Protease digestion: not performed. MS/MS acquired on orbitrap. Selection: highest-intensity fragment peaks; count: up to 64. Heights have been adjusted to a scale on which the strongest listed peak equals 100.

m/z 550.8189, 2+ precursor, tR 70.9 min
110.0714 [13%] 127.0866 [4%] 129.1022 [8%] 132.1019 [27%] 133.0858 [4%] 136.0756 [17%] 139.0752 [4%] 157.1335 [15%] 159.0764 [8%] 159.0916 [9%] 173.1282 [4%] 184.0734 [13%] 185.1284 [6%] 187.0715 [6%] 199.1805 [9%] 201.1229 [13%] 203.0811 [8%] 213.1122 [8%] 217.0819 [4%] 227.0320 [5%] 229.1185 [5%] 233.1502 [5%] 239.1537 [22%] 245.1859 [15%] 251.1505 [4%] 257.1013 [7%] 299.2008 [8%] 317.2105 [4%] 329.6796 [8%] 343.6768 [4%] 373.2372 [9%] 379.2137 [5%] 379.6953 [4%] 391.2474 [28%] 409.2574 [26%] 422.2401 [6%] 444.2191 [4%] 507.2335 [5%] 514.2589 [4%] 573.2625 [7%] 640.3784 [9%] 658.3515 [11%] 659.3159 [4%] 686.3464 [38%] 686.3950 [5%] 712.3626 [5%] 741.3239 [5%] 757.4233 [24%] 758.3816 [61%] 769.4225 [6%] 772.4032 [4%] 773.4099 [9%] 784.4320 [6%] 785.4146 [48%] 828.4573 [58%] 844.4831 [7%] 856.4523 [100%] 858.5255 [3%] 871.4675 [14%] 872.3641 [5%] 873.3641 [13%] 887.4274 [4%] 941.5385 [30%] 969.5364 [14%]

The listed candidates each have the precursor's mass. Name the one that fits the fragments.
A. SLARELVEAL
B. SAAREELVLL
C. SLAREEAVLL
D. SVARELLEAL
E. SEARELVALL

E: SEARELVALL. Matched b and y ion counts: 3 for A, 5 for B, 7 for C, 2 for D and 10 for E.

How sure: 0.99
Fragment annotation: 132.1019 y1; 217.0819 b2; 245.1859 y2; 343.6768 b6²⁺; 444.2191 b4; 573.2625 b5; 658.3515 a6; 686.3464 b6; 757.4233 a7; 785.4146 b7; 828.4573 a8; 856.4523 b8; 941.5385 a9; 969.5364 b9